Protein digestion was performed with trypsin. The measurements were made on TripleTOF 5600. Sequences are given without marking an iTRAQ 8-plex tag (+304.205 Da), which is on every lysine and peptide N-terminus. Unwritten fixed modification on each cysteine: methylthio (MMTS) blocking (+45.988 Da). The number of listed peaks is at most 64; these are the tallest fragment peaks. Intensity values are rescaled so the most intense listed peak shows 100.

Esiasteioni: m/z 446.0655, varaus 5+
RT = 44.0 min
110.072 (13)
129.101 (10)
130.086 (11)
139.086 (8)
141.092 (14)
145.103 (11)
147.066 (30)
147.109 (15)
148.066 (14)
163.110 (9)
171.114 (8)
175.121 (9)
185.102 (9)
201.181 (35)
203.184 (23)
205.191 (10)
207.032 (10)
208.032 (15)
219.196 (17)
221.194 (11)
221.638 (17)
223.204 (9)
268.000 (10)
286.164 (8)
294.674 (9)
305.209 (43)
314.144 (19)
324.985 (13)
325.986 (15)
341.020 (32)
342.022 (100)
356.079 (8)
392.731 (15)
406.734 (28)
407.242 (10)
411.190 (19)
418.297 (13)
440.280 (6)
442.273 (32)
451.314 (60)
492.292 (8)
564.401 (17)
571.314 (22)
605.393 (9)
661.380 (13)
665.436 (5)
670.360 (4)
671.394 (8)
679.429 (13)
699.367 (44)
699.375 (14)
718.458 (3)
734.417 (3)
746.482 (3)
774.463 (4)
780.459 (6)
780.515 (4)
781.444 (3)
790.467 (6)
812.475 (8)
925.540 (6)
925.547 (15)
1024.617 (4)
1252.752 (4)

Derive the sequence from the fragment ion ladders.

The 5+ precursor at m/z 446.0655 corresponds to a neutral mass of 2225.291 Da.

y series from the C-terminal end, starting value H2O + H+ (19.018):
y1 451.314: +432.296 = K(+304.21)
y2 564.401: +113.087 = L/I
y3 679.429: +115.028 = D
Intact peptide (MH+) less the final y ion: 1546.87 = residues left unassigned

b ladder as read from the N-terminus, with a proton (1.007) as the base:
b1 442.273: +441.266 = H with the terminal +304.21
b2 571.314: +129.041 = E
b3 699.375: +128.061 = Q
b5 925.540: +226.165 = a gap consistent with L/I + L/I
b6 1024.617: +99.077 = V

Between the cleavages of b 1024.617 and y 679.429, by the precursor mass: 523.26 = residues left unassigned

That gives HEQ{226.165}V{523.26}DLK; these steps do not settle the rest. Any L could be I.

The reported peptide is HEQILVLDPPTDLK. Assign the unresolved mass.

226.165 = IL (calculated 226.168)
523.26 = LDPPT (calculated 523.264)
The whole peptide comes to 2225.288 Da, against 2225.291 measured.

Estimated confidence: 99%
Labelled peaks: 110.07 imm(H) | 221.64 b1^2 | 286.16 b2^2 | 406.73 b4^2 | 411.19 internal DPPT | 442.27 b1 | 451.31 y1 | 564.40 y2 | 571.31 b2 | 679.43 y3 | 699.38 b3 | 925.54 b5 | 1024.62 b6